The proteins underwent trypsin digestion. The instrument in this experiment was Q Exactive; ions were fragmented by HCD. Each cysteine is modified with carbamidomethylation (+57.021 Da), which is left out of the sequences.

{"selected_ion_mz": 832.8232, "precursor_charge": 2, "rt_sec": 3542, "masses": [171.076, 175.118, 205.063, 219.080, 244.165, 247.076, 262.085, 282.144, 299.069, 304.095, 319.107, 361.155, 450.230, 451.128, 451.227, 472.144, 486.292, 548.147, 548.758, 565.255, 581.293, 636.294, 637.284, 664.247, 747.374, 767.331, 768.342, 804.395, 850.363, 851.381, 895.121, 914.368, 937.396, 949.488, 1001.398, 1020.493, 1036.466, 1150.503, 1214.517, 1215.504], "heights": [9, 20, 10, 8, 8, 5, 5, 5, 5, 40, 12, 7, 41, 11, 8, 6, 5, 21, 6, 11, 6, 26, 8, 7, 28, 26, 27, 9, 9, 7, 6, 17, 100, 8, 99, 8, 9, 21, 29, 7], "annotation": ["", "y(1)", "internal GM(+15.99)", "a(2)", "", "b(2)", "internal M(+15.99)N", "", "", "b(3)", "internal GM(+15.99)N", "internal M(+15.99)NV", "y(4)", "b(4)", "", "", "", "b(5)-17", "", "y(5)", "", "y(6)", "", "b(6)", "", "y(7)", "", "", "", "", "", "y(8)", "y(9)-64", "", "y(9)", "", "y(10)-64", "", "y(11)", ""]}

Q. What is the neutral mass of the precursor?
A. 1663.632 Da, obtained as 2 × (m/z − 1.00728).

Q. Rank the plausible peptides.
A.
1. DMGM(+15.99)NVSM(+15.99)MADSTSR, 95%